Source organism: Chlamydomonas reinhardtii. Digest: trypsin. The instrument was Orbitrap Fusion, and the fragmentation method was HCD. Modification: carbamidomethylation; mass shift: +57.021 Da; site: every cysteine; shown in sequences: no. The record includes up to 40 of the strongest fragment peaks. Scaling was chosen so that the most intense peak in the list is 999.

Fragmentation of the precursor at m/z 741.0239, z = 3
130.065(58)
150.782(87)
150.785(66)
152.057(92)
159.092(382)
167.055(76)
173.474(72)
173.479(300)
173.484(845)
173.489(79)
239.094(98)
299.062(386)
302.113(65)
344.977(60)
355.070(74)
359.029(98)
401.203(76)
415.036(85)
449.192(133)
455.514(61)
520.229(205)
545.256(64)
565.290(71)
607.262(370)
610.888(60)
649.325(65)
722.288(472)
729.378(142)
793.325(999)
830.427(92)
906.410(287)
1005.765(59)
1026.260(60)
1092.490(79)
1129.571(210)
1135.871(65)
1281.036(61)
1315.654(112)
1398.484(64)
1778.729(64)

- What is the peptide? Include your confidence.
  * SKDDVLATLADWLADSACNR - 0.99

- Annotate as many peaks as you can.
  immonium W at 159.092, int DW at 302.113, int TLAD at 401.203, y(3) at 449.192, y(4) at 520.229, b(5) at 545.256, b(11)++ at 565.290, y(5) at 607.262, b(12)-H2O++ at 649.325, y(6) at 722.288, b(7) at 729.378, y(7) at 793.325, b(8) at 830.427, y(8) at 906.410, y(9) at 1092.490, b(11) at 1129.571, b(12) at 1315.654

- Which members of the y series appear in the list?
  y3, y4, y5, y6, y7, y8 and y9.

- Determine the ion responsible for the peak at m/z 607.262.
  Ion: y(5). m/z: 607.262. Corresponds to the last 5 residues (SACNR), charge 1+.

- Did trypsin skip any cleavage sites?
  Number missed: 1, directly after K2.